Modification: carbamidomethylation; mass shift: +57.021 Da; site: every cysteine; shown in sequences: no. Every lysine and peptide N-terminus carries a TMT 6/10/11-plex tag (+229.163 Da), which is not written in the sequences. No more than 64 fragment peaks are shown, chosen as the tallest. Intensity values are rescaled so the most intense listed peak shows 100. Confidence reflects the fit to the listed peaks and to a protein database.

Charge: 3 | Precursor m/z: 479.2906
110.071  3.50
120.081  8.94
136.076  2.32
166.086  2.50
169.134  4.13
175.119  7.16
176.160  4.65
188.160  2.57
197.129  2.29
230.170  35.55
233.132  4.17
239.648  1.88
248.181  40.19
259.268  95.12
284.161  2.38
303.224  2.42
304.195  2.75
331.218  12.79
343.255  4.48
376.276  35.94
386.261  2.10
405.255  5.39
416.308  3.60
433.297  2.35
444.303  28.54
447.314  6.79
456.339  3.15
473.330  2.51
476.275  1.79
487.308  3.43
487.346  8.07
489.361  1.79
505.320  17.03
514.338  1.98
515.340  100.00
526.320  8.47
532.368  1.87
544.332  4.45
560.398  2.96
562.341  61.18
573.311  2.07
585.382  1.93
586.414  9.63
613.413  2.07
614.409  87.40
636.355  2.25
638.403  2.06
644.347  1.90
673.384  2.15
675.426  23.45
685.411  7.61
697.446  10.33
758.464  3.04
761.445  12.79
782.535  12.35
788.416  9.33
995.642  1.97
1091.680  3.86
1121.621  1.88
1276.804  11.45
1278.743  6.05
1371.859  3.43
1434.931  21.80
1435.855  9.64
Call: TLAVM[Oxidation]IGEK
ID confidence: 99%
PTMs: oxidation on M5; Formula: C58[13C]8H116N12[15N]2O18S; Precursor error: -1.5 ppm; Matched intensity: 59%; Bonds covered: 8 of 8; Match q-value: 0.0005; From protein: tRNA pseudouridine synthase B (truB, P32732); Location: 180-188; Taxon: Bacillus subtilis; Observed mass: 1434.850 Da; Order not fixed by the main ion series: none
Peaks accounted for:
- 376.276: y1+
- 505.320: y2+
- 562.341: y3+
- 675.426: y4+
- 331.218: b1+
- 444.303: b2+
- 515.340: b3+
- 614.409: b4+
- 761.445: b5+
- 487.308: y2-H2O+
- 544.332: y3-H2O+
- 758.464: y5-CH4SO+
- 697.446: b5-CH4SO+
- 303.224: a1+
- 416.308: a2+
- 487.346: a3+
- 586.414: a4+
- 1435.855: p+
- 230.170: tag ion

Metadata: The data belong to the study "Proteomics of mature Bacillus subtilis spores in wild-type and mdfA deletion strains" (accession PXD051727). The sample was sourced from Bacillus subtilis PY79. Digestion protease: trypsin. What were the spectra measured on? Orbitrap Fusion.